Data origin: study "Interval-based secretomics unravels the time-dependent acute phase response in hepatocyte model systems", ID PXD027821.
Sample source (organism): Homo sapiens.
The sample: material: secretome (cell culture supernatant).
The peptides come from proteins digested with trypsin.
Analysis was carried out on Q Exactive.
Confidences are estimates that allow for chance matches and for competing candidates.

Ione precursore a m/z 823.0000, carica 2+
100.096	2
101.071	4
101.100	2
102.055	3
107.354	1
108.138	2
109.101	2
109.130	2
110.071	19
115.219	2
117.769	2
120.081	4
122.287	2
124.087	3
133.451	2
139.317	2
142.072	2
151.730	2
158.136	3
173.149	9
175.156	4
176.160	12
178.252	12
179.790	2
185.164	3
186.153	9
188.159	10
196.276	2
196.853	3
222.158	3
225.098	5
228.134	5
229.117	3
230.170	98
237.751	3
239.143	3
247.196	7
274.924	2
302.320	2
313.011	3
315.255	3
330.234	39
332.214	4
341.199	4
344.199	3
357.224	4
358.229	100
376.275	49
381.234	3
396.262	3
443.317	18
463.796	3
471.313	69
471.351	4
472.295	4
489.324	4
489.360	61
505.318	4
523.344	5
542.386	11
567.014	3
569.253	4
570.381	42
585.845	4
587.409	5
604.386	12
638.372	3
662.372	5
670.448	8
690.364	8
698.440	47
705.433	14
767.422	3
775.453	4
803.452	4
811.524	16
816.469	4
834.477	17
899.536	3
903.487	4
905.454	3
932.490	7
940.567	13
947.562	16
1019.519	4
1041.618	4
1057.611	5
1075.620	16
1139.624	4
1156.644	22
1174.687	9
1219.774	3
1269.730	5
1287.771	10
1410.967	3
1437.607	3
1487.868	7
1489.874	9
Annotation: 376.28 [y1], 489.36 [y2], 604.39 [y3], 705.43 [y4], 834.48 [y5], 947.56 [y6], 1075.62 [y7], 1174.69 [y8], 1287.77 [y9], 358.23 [b1], 471.31 [b2], 570.38 [b3], 698.44 [b4], 811.52 [b5], 940.57 [b6], 1041.62 [b7], 1156.64 [b8], 1269.73 [b9], 471.35 [y2-H2O], 816.47 [y5-H2O], 1057.61 [y7-H2O], 1139.62 [b8-NH3], 330.23 [a1], 443.32 [a2], 542.39 [a3], 670.45 [a4], 228.13 [VQ internal], 229.12 [DL internal], 101.07 [imm(Q)], 102.06 [imm(E)], 230.17 [intact tag]
Ranked matches:
* (tmt)-QLVQLETDLK(tmt), probability 99%
PTMs: a TMT 6/10/11-plex tag on the N-terminus and a TMT 6/10/11-plex tag on K10
Calculated monoisotopic mass: 1643.9864 Da
Precursor error: -0.6 ppm
Species: Homo sapiens
Precursor neutral mass: 1643.985 Da
Stretches of unproven order: none